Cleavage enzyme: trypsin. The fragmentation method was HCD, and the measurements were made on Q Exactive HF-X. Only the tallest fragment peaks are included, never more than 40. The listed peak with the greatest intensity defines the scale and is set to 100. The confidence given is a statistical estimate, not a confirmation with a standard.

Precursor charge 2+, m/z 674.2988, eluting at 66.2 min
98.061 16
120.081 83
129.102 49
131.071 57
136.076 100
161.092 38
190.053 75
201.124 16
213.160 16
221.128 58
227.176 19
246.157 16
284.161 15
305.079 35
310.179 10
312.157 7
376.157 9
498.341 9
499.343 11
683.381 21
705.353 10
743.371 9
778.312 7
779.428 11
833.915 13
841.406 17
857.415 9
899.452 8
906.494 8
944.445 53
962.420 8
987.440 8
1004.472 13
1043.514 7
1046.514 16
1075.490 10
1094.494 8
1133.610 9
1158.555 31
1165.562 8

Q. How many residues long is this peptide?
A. It has 10 residues.

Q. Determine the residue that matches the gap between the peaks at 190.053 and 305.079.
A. Peak-to-peak difference 115.026; matches aspartate (D), residue mass 115.027.

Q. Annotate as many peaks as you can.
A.
mz,ion
136.076,immonium Y
190.053,b1
944.445,y7
305.079,b2
376.157,a3
743.371,y5
857.415,y6
1043.514,y8

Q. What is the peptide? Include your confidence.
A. (+42.01)-M(+15.99)DVSNYEYLR (confidence 0.99)

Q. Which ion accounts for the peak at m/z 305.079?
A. m/z 305.079 corresponds to b2, i.e. the first 2 residues (MD), charge 1+.

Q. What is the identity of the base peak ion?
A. At m/z 136.076: immonium Y, corresponding to the immonium ion of tyrosine.